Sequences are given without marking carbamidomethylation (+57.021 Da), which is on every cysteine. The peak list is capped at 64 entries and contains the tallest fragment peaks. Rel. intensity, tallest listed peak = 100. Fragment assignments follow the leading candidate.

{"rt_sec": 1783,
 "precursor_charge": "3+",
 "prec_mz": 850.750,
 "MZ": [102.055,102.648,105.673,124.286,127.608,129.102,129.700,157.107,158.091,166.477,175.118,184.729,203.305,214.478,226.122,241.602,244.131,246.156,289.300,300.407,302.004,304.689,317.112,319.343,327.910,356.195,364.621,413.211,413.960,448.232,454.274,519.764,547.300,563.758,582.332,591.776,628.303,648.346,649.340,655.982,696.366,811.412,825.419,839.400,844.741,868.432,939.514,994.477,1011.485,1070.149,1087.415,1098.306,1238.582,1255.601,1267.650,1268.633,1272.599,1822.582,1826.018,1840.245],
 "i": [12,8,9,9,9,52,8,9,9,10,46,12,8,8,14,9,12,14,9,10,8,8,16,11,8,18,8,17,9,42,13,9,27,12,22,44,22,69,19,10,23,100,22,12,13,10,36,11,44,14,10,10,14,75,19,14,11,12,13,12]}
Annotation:
m/z 175.118: y1+
m/z 246.156: y2+
m/z 448.232: y4+
m/z 547.300: y5+
m/z 648.346: y6+
m/z 811.412: y7+
m/z 939.514: y8+
m/z 1255.601: y11+
m/z 628.303: y11++
m/z 454.274: b4+
m/z 582.332: b5+
m/z 696.366: b6+
m/z 825.419: b7+
m/z 413.211: b7++
m/z 1011.485: b9+
m/z 591.776: b11++
m/z 157.107: y1-H2O+
m/z 158.091: y1-NH3+
m/z 1238.582: y11-NH3+
m/z 844.741: prec-H2O+++
m/z 102.055: Imm-E
Candidate sequences:
1) RPSIQNEADNGLSNDKYTVAMAR, confident
Modified residues: none
Calculated monoisotopic mass: 2549.2292 Da
Cleavages seen: 14 of 22
Stretches of unproven order: R1-I4, A8-D9, N10-G11, S13-D15, A20-M21

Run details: The protease used was trypsin. MS instrument: LTQ Orbitrap Velos | fragmentation: HCD.